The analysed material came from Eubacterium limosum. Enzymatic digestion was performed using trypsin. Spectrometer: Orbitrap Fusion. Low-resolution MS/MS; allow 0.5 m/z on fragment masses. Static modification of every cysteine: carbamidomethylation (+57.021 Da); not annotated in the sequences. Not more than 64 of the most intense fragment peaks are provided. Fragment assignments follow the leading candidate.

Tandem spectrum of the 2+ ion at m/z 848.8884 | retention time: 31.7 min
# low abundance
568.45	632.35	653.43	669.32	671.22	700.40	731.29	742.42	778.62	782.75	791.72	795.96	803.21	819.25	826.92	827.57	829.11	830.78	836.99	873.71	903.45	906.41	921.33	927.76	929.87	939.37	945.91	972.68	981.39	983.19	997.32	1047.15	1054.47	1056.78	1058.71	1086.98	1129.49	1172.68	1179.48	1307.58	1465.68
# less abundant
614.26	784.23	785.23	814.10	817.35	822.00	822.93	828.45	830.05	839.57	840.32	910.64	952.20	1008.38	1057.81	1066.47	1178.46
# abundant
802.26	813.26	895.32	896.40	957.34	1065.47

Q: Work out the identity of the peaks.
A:
* 895.32 = y7
* 1008.38 = y8 +L
* 1065.47 = y9 +G
* 1178.46 = y10 +L
* 1307.58 = y11 +E
* 1465.68 = y13 +GT
* 813.26 = y14²⁺ +C
* 802.26 = b8
* 1129.49 = b11 +PDD
* 614.26 = b6-H2O
* 671.22 = b7-H2O
* 784.23 = b8-H2O
* 839.57 = prec-H2O²⁺
* 803.21 = b8 M+1
* 896.40 = y7 M+1
* 1066.47 = y9 M+1
* 1179.48 = y10 M+1

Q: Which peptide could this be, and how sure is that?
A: ACGTELGLPDDMVYR
Certainty: 99%
Alternatives: nothing close

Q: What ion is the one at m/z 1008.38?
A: Peak m/z 1008.38 -> y8: the last 8 residues (LPDDMVYR), charge 1+.

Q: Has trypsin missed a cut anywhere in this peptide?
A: No.

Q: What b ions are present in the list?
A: b8 and b11.